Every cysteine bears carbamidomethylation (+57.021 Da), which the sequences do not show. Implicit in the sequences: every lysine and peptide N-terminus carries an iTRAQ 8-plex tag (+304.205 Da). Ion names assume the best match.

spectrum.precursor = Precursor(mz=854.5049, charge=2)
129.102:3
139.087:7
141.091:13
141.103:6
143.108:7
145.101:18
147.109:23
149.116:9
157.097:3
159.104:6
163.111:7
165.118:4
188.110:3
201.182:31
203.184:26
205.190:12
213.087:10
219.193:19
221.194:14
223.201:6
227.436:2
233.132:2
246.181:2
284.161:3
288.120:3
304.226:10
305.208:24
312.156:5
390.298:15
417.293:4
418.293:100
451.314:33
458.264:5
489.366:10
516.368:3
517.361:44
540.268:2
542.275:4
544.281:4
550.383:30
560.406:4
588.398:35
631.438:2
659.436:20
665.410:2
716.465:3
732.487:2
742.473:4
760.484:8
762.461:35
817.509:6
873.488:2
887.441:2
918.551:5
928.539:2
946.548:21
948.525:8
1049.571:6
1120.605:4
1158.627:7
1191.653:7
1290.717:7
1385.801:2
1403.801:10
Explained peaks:
| m/z | ion |
|---|---|
| 451.314 | y1 +K |
| 550.383 | y2 +V |
| 665.410 | y3 +D |
| 762.461 | y4 +P |
| 948.525 | y6 +GE |
| 1049.571 | y7 +T |
| 1120.605 | y8 +A |
| 1191.653 | y9 +A |
| 1290.717 | y10 +V |
| 418.293 | b1 +L |
| 517.361 | b2 +V |
| 588.398 | b3 +A |
| 659.436 | b4 +A |
| 760.484 | b5 +T |
| 817.509 | b6 +G |
| 946.548 | b7 +E |
| 1158.627 | b9 +PD |
| 873.488 | y5-H2O |
| 742.473 | b5-H2O |
| 928.539 | b7-H2O |
| 390.298 | a1 |
| 489.366 | a2 |
| 560.406 | a3 |
| 631.438 | a4 |
| 732.487 | a5 |
| 918.551 | a7 |
| 213.087 | internal PD |
| 288.120 | internal TGE |
| 312.156 | internal PDV |
| 305.208 | whole tag |
Putative IDs:
- LVAATGEPDVK, high, 99%
Modifications: only the fixed ones | Calculated mass: 1707.0028 Da | Precursor mass error: -4.4 ppm | Backbone bonds with an ion: 10 of 10 | Source protein: EPM2A interacting protein 1 (EPM2AIP1, A0A452DST6) | Location: 45-55 | Species: Capra hircus | Order taken from the database: none

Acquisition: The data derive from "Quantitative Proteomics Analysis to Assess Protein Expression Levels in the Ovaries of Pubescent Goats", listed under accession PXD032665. Origin (species): Capra hircus. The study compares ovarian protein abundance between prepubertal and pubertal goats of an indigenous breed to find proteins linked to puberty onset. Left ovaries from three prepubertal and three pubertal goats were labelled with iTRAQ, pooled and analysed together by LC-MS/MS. Conditions of this sample: strain: Anhui white goat; material: ovary; itraq mix: prepubertal and pubertal ovaries. The enzyme used for digestion was trypsin. Data were collected on Q Exactive HF.